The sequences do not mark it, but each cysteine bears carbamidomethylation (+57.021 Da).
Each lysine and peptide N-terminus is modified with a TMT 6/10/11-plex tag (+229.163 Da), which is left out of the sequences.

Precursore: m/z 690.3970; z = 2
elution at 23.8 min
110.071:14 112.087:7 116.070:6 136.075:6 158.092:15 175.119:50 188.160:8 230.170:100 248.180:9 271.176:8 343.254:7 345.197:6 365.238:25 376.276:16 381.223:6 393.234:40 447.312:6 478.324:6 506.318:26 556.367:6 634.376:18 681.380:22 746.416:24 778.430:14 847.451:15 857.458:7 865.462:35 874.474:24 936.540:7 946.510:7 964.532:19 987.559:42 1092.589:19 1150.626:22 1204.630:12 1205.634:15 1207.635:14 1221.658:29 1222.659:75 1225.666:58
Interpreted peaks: 112.087 = immonium R-NH3 | 136.075 = immonium Y | 158.092 = y(1)-NH3+ | 175.119 = y(1)+ | 230.170 = tag ion | 271.176 = y(2)-NH3+ | 345.197 = y(6)++ | 365.238 = a(1)+ | 393.234 = b(1)+ | 478.324 = a(2)+ | 506.318 = b(2)+ | 634.376 = b(3)+ | 746.416 = y(7)+ | 778.430 = b(5)+ | 847.451 = b(6)-H2O+ | 865.462 = b(6)+ | 874.474 = y(8)+ | 936.540 = a(7)+ | 964.532 = b(7)+ | 987.559 = y(9)+ | 1092.589 = b(8)+
Suggested sequence: YLQGSSVQLR
ID confidence: near certain, 99%
Elemental formula: C58[13C]4H103N16[15N]O18 | Mass error: +1.7 ppm | Matched intensity: 60% | Source protein: Vasorin (VASN, Q6EMK4) | Location: 483-492 | Species: Homo sapiens | Observed mass: 1378.779 Da

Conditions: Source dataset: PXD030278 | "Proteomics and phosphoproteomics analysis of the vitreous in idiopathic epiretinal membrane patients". Species of origin: Homo sapiens. Enzyme used for proteolysis: trypsin. These are HCD spectra acquired on Orbitrap Exploris 480.